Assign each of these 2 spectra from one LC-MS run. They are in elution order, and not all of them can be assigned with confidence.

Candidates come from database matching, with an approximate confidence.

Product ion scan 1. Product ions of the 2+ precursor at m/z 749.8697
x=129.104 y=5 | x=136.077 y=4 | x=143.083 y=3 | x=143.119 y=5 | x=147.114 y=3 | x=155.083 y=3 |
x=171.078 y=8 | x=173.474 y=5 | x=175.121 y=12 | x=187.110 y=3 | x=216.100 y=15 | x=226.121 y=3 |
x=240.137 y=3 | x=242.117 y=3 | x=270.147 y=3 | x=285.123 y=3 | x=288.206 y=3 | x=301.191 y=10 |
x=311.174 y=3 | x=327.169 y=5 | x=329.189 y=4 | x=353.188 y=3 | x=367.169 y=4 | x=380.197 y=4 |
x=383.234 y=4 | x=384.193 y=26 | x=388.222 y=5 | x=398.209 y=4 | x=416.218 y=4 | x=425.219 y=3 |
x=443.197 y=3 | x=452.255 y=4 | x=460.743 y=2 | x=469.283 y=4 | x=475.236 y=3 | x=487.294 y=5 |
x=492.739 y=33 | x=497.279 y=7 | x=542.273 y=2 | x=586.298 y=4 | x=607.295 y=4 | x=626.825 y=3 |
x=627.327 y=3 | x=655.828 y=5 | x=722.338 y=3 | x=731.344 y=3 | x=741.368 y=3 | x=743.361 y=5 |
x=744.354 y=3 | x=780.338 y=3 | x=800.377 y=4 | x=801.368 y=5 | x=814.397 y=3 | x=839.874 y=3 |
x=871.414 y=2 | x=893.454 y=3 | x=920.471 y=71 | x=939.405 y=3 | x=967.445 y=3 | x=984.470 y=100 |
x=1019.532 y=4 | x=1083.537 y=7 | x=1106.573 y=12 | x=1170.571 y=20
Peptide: SAGISVP(ox)GPMGP(ox)SGPR
P(correct): 30%
Alternative assignments: SAGISVP(ox)GPMGPSGP(ox)R [30%]; SAGISVP(ox)GPM(ox)GPSGPR [10%]
These differ only in where the modification sits.
What each peak is for the first candidate: 984.470 -> y10, 492.739 -> y10++, 1170.571 -> y12, 216.100 -> b3, 175.121 -> y1, 301.191 -> a4, 171.078 -> int P(ox)G, 1083.537 -> y11, 497.279 -> b6-H2O, 388.222 -> a5, 398.209 -> b5-H2O, 329.189 -> b4, 416.218 -> b5, 586.298 -> y6, 143.083 -> int P(ox)G-CO, 270.147 -> int VP(ox)G, 741.368 -> prec-NH3++, 187.110 -> int SV, 242.117 -> int SGP, 311.174 -> b4-H2O, 967.445 -> y10-NH3, 155.083 -> int GP, 814.397 -> y8, 542.273 -> y11++, 871.414 -> y9

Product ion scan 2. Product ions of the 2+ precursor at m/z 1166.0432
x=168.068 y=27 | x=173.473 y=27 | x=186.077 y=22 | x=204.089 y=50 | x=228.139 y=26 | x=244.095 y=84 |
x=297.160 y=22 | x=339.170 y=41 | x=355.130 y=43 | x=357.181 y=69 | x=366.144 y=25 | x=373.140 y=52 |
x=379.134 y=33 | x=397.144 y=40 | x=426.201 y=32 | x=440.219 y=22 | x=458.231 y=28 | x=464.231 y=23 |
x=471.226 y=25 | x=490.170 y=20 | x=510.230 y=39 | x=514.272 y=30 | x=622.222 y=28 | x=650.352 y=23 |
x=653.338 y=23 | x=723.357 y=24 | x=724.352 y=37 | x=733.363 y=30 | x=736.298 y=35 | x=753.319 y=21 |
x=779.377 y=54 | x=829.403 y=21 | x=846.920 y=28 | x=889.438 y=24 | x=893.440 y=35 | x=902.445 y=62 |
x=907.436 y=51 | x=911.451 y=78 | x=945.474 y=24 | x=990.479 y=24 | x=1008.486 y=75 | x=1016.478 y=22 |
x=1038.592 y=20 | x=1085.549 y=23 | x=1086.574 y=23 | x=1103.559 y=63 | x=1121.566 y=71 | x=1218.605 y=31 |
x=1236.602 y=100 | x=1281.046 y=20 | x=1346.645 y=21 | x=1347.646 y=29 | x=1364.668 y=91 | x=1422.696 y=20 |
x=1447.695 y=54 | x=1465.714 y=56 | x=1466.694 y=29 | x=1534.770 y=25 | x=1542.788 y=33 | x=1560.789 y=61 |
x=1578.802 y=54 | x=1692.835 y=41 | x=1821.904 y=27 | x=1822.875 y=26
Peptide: EENVGLHQTLDQTLNELNC(triox)I
P(correct): 85%
Alternative assignments: none
What each peak is: 1236.602 -> b11, 1364.668 -> b12, 244.095 -> int EN, 911.451 -> b16++, 1008.486 -> b9, 1121.566 -> b10, 357.181 -> int LDQ, 1103.559 -> b10-H2O, 902.445 -> b16-H2O++, 1560.789 -> b14-H2O, 1465.714 -> b13, 1447.695 -> b13-H2O, 1578.802 -> b14, 779.377 -> b7, 373.140 -> b3, 907.436 -> b8, 355.130 -> b3-H2O, 1692.835 -> b15, 397.144 -> y3, 510.230 -> y4, 724.352 -> b13-H2O++, 736.298 -> y6-NH3, 893.440 -> y15-NH3++, 379.134 -> y3-H2O, 1218.605 -> b11-H2O, 733.363 -> b13++, 1347.646 -> b12-NH3, 458.231 -> int QTLD, 846.920 -> b15++, 1821.904 -> b16, 228.139 -> int LN, 471.226 -> int NELN, 990.479 -> b9-H2O, 889.438 -> b8-H2O, 1346.645 -> b12-H2O, 753.319 -> y6

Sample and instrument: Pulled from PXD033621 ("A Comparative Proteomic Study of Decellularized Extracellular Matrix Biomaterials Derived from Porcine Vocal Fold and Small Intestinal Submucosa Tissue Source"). Derived from Sus scrofa. Sample conditions: material: small intestinal submucosa; treatment: decellularized (commercial). Digestion enzyme: trypsin. Acquired on Orbitrap Fusion.